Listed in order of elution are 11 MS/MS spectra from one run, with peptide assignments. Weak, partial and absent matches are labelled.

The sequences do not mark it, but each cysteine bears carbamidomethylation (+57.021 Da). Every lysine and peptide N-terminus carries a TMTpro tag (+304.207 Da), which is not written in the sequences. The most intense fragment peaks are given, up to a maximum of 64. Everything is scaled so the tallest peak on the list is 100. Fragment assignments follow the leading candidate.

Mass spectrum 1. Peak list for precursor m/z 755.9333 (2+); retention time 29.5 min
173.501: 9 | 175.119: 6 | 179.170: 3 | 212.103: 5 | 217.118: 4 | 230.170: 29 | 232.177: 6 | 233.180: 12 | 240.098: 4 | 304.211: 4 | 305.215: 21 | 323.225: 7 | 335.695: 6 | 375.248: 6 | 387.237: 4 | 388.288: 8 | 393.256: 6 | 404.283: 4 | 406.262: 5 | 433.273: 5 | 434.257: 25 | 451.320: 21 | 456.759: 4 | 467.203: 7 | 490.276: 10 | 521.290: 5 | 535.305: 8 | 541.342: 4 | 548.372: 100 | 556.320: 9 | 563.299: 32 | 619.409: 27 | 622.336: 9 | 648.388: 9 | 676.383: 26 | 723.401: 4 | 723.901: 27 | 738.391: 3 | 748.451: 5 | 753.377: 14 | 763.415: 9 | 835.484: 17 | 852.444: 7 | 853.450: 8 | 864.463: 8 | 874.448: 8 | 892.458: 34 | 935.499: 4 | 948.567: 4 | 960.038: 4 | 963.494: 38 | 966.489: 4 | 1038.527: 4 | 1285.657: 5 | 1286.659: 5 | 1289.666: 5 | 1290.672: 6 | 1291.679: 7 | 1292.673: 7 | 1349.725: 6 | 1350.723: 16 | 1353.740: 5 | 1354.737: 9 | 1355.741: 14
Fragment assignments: 451.32: y1 | 548.37: y2 | 619.41: y3 | 748.45: y4 | 835.48: y5 | 948.57: y6 | 434.26: b1 | 563.30: b2 | 676.38: b3 | 763.42: b4 | 892.46: b5 | 963.49: b6 | 874.45: b5-H2O | 406.26: a1 | 535.31: a2 | 648.39: a3 | 864.46: a5 | 935.50: a6 | 305.22: cleaved tag
Candidate: EEISEAPK
Confidence: 0.99
Theoretical neutral mass: 1509.8536 Da; Precursor mass error: -1.0 ppm; Bonds covered: 7 of 7

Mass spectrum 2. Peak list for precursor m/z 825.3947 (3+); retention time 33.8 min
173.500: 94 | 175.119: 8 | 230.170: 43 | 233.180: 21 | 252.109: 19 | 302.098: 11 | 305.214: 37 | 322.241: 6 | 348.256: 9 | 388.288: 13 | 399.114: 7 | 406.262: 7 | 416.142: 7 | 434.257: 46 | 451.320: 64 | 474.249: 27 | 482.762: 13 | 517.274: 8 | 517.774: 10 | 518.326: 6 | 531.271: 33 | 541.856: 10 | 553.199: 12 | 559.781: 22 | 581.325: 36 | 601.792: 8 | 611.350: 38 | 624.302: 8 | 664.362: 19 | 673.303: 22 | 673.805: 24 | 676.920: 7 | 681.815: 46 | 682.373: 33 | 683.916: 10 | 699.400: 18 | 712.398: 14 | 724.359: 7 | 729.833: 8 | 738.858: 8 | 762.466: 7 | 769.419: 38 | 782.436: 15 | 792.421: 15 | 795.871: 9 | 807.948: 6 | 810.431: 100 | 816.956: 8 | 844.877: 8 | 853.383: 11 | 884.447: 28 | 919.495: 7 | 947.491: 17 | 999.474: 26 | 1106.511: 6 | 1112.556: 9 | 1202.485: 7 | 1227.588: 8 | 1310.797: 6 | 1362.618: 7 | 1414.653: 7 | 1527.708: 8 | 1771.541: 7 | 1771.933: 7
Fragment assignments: 451.32: y1 | 611.35: y2 | 712.40: y3 | 769.42: y4 | 884.45: y5 | 999.47: y6 | 1112.56: y7 | 1227.59: y8 | 434.26: b1 | 581.33: b2 | 682.37: b3 | 810.43: b4 | 947.49: b5 | 474.25: b5²⁺ | 531.27: b6²⁺ | 559.78: b7²⁺ | 624.30: b8²⁺ | 1362.62: b9 | 681.82: b9²⁺ | 795.87: b11²⁺ | 853.38: b12²⁺ | 664.36: b3-H2O | 792.42: b4-H2O | 673.30: b9-NH3²⁺ | 844.88: b12-NH3²⁺ | 406.26: a1 | 782.44: a4 | 919.50: a5 | 252.11: internal HN | 302.10: internal GED | 416.14: internal NGED | 305.21: cleaved tag | 673.81: b9-NH3²⁺ 13C
Candidate: EFTQHNGEDLDDGTCK
Confidence: 0.99
Theoretical neutral mass: 2473.1677 Da; Precursor mass error: -2.2 ppm; Bonds covered: 15 of 15

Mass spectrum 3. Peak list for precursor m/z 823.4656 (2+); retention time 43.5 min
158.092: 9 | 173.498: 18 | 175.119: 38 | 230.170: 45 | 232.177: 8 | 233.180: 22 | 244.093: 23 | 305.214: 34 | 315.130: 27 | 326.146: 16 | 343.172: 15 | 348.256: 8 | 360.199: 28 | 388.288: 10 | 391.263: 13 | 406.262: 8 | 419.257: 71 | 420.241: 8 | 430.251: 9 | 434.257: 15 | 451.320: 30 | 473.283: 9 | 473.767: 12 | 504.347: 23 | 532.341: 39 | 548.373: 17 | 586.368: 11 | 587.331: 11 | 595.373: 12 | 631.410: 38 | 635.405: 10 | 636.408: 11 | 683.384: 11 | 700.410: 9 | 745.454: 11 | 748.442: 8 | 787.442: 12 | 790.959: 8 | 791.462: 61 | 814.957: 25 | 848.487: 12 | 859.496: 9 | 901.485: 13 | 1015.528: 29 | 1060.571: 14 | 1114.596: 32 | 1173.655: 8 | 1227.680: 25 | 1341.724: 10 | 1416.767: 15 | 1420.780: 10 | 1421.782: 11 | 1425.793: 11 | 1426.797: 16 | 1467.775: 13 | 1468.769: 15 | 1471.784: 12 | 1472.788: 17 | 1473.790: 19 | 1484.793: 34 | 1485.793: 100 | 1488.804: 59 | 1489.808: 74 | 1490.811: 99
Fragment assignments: 175.12: y1 | 901.49: y7 | 1015.53: y9 | 1114.60: y10 | 532.34: b2 | 631.41: b3 | 745.45: b5 | 1471.78: b11 | 158.09: y1-NH3 | 504.35: a2 | 814.96: p-NH3²⁺ | 305.21: cleaved tag | 1472.79: b11 13C | 1473.79: b11 13C2
Candidate: LNVGGTYFLTTR
Confidence: 0.20
Runners-up: NLVGGTYFLTTR, probability 0.20; other, probability 0.60
Two adjacent residues could be the other way round.

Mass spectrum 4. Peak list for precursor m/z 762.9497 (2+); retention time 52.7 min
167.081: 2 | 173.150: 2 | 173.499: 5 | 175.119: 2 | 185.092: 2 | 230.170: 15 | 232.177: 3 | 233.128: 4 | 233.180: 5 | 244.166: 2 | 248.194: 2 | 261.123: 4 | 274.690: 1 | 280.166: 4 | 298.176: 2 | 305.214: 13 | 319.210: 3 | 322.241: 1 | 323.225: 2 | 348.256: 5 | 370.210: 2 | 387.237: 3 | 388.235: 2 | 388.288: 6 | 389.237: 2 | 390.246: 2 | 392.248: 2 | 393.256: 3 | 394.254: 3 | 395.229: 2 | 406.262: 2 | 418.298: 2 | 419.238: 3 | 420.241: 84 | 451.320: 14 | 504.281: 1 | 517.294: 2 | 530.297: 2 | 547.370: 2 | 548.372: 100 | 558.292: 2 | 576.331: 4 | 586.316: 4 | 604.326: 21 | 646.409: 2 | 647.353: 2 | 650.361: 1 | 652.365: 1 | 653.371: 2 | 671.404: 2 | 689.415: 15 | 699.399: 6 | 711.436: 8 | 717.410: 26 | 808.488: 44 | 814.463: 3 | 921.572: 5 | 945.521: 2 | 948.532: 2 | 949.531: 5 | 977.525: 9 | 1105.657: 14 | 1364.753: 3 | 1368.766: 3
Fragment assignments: 451.32: y1 | 548.37: y2 | 711.44: y3 | 808.49: y4 | 921.57: y5 | 1105.66: y7 | 420.24: b1 | 517.29: b2 | 604.33: b3 | 717.41: b4 | 814.46: b5 | 977.53: b6 | 586.32: b3-H2O | 699.40: b4-H2O | 392.25: a1 | 576.33: a3 | 689.42: a4 | 949.53: a6 | 167.08: internal PS-H2O | 185.09: internal PS | 233.13: internal PY-CO | 261.12: internal PY | 280.17: internal PSL-H2O | 298.18: internal PSL | 395.23: internal PSLP | 558.29: internal PSLPY | 305.21: cleaved tag
Candidate: DPSLPYPK
Confidence: 0.99
Theoretical neutral mass: 1523.8845 Da; Precursor mass error: +0.2 ppm; Bonds covered: 7 of 7

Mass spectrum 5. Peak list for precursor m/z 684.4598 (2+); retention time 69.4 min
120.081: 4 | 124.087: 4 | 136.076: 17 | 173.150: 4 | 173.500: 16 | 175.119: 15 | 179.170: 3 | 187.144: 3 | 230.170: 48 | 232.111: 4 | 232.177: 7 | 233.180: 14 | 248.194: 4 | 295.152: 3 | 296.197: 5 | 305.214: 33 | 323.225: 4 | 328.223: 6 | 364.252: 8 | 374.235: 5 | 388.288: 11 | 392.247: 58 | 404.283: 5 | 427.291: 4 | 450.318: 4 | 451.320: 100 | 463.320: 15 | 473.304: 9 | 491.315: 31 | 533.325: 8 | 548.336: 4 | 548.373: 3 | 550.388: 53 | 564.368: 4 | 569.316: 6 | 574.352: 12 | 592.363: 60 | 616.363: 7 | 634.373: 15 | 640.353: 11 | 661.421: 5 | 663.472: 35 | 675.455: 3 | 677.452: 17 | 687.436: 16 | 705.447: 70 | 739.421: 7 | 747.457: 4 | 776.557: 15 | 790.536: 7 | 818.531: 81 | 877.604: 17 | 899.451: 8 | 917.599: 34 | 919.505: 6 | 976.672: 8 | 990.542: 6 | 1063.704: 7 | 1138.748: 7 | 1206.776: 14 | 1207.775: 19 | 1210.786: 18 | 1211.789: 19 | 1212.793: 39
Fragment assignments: 451.32: y1 | 550.39: y2 | 663.47: y3 | 776.56: y4 | 877.60: y5 | 976.67: y6 | 392.25: b1 | 491.32: b2 | 592.36: b3 | 705.45: b4 | 818.53: b5 | 917.60: b6 | 473.30: b2-H2O | 574.35: b3-H2O | 687.44: b4-H2O | 364.25: a1 | 463.32: a2 | 564.37: a3 | 677.45: a4 | 790.54: a5 | 675.46: p-H2O²⁺ | 328.22: internal TLL | 427.29: internal VTLL | 305.21: cleaved tag
Candidate: SVTLLVK
Confidence: 0.90
Theoretical neutral mass: 1366.9045 Da; Precursor mass error: +0.4 ppm; Bonds covered: 6 of 6

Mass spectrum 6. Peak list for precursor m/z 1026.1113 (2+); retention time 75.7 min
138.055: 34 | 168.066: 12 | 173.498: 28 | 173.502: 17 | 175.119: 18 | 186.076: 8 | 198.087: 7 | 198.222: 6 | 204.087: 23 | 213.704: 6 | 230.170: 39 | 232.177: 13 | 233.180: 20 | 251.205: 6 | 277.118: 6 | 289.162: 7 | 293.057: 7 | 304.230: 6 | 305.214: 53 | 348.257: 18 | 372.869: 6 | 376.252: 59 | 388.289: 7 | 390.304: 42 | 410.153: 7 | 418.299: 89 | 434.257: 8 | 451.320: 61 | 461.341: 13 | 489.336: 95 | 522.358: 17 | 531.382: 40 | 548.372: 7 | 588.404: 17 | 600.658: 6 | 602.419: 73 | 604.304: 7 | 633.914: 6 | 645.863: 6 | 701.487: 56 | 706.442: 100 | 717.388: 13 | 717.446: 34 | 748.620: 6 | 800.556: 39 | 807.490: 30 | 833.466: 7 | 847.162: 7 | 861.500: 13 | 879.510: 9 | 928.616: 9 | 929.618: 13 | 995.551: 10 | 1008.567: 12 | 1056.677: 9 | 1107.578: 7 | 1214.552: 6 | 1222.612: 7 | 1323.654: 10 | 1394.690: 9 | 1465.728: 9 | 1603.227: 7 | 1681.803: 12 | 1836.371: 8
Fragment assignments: 451.32: y1 | 522.36: y2 | 706.44: y4 | 807.49: y5 | 995.55: y7 | 376.25: b1 | 489.34: b2 | 602.42: b3 | 701.49: b4 | 800.56: b5 | 928.62: b6 | 1056.68: b7 | 348.26: a1 | 461.34: a2 | 305.21: cleaved tag
Candidate: ALIVVQQGMTPSAK
Confidence: 0.99
Theoretical neutral mass: 2050.2106 Da; Precursor mass error: -1.2 ppm; Bonds covered: 11 of 13

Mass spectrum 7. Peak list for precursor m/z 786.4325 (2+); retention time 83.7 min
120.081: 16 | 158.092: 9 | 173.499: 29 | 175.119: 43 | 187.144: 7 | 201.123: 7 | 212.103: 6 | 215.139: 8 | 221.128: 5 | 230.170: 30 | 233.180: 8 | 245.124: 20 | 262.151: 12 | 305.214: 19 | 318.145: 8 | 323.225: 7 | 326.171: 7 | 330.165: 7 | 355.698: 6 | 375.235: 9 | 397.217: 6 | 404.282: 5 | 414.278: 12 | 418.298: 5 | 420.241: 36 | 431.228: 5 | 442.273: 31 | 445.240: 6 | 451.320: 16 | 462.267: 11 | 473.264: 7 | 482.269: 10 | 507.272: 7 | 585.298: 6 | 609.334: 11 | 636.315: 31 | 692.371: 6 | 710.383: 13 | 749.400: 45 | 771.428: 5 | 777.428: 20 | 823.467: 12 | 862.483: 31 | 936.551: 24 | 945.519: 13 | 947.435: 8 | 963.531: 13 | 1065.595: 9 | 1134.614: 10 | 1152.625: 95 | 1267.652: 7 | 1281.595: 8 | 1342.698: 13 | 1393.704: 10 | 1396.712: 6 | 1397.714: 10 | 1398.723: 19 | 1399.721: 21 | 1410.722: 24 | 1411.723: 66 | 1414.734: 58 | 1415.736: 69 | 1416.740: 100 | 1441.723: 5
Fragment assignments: 175.12: y1 | 262.15: y2 | 375.24: y3 | 462.27: y4 | 609.33: y5 | 710.38: y6 | 355.70: y6²⁺ | 823.47: y7 | 936.55: y8 | 1065.60: y9 | 1152.63: y10 | 420.24: b1 | 507.27: b2 | 636.32: b3 | 749.40: b4 | 862.48: b5 | 963.53: b6 | 158.09: y1-NH3 | 245.12: y2-NH3 | 445.24: y4-NH3 | 692.37: y6-H2O | 1134.61: y10-H2O | 945.52: b6-H2O | 777.43: p-H2O²⁺ | 187.14: internal LT-CO | 201.12: internal SL | 215.14: internal LT | 330.17: internal SEL | 120.08: F immonium | 305.21: cleaved tag
Candidate: DSELLTFSLSR
Confidence: 0.99
Theoretical neutral mass: 1570.8527 Da; Precursor mass error: -1.4 ppm; Bonds covered: 10 of 10

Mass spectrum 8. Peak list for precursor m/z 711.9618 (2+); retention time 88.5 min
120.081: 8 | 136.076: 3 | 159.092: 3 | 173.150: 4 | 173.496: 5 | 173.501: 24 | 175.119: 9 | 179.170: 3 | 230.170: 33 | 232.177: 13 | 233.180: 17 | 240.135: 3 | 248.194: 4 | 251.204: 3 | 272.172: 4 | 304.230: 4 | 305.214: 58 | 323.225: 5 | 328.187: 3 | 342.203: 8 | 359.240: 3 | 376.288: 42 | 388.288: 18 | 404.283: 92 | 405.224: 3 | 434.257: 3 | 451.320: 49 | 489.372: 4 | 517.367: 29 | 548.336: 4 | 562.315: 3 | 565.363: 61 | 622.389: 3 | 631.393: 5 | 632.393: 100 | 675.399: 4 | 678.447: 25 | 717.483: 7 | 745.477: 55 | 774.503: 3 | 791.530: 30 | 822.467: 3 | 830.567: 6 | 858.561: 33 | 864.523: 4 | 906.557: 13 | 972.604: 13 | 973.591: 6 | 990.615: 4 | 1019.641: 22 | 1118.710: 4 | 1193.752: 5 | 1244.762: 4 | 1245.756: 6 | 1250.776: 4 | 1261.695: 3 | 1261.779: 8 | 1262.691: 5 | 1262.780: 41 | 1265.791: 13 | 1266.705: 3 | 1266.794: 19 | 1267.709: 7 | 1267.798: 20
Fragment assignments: 451.32: y1 | 565.36: y2 | 678.45: y3 | 791.53: y4 | 906.56: y5 | 1019.64: y6 | 404.28: b1 | 517.37: b2 | 632.39: b3 | 745.48: b4 | 858.56: b5 | 972.60: b6 | 548.34: y2-NH3 | 774.50: y4-NH3 | 376.29: a1 | 489.37: a2 | 717.48: a4 | 830.57: a5 | 342.20: internal IDI | 305.21: cleaved tag
Candidate: VIDIINK
Confidence: 0.50
Runners-up: VLDLINK, probability 0.35
The sequence fits with Ile and with Leu.

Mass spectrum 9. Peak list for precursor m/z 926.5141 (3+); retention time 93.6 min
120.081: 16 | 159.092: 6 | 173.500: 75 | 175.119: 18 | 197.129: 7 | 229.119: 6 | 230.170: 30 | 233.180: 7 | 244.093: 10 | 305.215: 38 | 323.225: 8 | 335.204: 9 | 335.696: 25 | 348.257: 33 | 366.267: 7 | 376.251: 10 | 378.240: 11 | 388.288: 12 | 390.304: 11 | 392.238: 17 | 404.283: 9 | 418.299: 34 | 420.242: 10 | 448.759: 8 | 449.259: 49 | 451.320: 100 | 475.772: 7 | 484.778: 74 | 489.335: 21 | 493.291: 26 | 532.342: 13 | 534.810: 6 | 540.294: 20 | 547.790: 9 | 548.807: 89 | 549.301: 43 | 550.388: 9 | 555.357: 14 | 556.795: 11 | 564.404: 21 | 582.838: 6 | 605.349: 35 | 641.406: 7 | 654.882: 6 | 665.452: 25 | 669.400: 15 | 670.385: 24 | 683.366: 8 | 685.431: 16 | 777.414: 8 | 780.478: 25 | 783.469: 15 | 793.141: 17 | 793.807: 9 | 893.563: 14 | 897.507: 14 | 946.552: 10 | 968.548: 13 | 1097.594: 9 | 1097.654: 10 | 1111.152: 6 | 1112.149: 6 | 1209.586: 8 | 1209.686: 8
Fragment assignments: 451.32: y1 | 564.40: y2 | 665.45: y3 | 780.48: y4 | 893.56: y5 | 1097.65: y7 | 418.30: b1 | 555.36: b2 | 670.39: b3 | 335.70: b3²⁺ | 783.47: b4 | 392.24: b4²⁺ | 897.51: b5 | 449.26: b5²⁺ | 968.55: b6 | 484.78: b6²⁺ | 548.81: b7²⁺ | 1209.69: b8 | 605.35: b8²⁺ | 654.88: b9²⁺ | 475.77: b6-H2O²⁺ | 540.29: b7-NH3²⁺ | 390.30: a1 | 229.12: internal DI | 244.09: internal DQ | 120.08: F immonium | 305.22: cleaved tag
Candidate: LHDINAQLVEDQGFLDTLK
Confidence: 0.99
Theoretical neutral mass: 2776.5256 Da; Precursor mass error: -1.9 ppm; Bonds covered: 15 of 18

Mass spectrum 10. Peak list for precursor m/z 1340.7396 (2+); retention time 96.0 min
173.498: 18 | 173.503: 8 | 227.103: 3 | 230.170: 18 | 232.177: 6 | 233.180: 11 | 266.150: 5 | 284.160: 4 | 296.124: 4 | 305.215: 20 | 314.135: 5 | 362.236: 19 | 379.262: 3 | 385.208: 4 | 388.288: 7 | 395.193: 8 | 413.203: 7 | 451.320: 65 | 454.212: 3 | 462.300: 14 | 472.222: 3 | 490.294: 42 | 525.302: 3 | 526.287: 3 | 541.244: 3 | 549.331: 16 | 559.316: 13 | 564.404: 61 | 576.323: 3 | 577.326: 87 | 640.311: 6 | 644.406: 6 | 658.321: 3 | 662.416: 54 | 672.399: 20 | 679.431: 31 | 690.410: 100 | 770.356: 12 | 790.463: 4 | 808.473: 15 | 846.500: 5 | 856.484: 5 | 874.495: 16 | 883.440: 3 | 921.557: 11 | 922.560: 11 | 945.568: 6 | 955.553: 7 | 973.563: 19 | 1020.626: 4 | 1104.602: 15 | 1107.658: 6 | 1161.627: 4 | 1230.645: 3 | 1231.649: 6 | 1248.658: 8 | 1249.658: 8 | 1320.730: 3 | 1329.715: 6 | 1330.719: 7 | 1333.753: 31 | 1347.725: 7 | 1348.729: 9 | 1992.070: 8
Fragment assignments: 451.32: y1 | 564.40: y2 | 679.43: y3 | 808.47: y4 | 921.56: y5 | 1020.63: y6 | 1107.66: y7 | 1333.75: y9 | 362.24: b1 | 490.29: b2 | 577.33: b3 | 690.41: b4 | 874.50: b6 | 973.56: b7 | 1104.60: b8 | 1161.63: b9 | 1248.66: b10 | 1347.73: b11 | 790.46: y4-H2O | 559.32: b3-H2O | 672.40: b4-H2O | 856.48: b6-H2O | 955.55: b7-H2O | 1230.65: b10-H2O | 1329.72: b11-H2O | 462.30: a2 | 549.33: a3 | 662.42: a4 | 846.50: a6 | 945.57: a7 | 227.10: internal PE | 266.15: internal PSV-H2O | 284.16: internal PSV | 296.12: internal PES-H2O | 314.14: internal PES | 385.21: internal SLPS | 413.20: internal SVPE | 472.22: internal PSVMG | 526.29: internal PESVL | 305.22: cleaved tag | 922.56: y5 13C | 1249.66: b10 13C | 1330.72: b11-H2O 13C | 1348.73: b11 13C
Candidate: GQSLPSVMGSVPESVLEDIK
Confidence: 0.99
Theoretical neutral mass: 2679.4650 Da; Precursor mass error: -0.1 ppm; Bonds covered: 17 of 19

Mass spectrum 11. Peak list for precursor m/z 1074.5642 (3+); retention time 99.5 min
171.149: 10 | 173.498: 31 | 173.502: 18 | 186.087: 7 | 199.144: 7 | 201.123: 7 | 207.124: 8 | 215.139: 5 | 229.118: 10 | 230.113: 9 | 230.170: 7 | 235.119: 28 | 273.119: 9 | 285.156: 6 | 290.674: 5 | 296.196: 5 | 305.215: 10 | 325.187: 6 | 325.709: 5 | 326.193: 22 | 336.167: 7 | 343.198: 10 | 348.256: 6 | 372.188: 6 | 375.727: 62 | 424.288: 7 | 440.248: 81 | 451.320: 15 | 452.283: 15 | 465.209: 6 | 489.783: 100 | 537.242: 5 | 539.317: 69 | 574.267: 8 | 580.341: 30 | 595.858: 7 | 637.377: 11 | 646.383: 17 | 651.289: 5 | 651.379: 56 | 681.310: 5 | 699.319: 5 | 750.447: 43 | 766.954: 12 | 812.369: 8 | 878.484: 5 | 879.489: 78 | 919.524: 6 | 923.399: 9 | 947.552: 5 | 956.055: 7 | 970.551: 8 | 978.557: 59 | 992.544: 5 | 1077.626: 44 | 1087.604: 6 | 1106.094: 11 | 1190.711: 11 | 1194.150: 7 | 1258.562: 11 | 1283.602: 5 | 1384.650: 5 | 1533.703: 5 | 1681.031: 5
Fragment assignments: 1283.60: y12 | 1384.65: y13 | 452.28: b1 | 580.34: b2 | 651.38: b3 | 750.45: b4 | 879.49: b5 | 978.56: b6 | 1077.63: b7 | 1190.71: b8 | 919.52: b14²⁺ | 343.20: y4-H2O | 424.29: a1 | 273.12: internal SGQ | 285.16: internal GQV | 336.17: internal PHT | 372.19: internal SGQV | 465.21: internal TPHE | 651.29: internal PHETW | 699.32: internal PHTPHE | 305.22: cleaved tag
Candidate: FQAVEVVLTQLAPHTPHETWSGQVVGS
Confidence: 0.90
Theoretical neutral mass: 3220.6842 Da; Precursor mass error: -4.2 ppm; Bonds covered: 10 of 26

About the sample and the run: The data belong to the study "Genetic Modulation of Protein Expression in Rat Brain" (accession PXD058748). Taxonomy: Rattus norvegicus. Recorded for this sample: material: whole brain. Proteins were digested with trypsin. Setup: Orbitrap Fusion, HCD.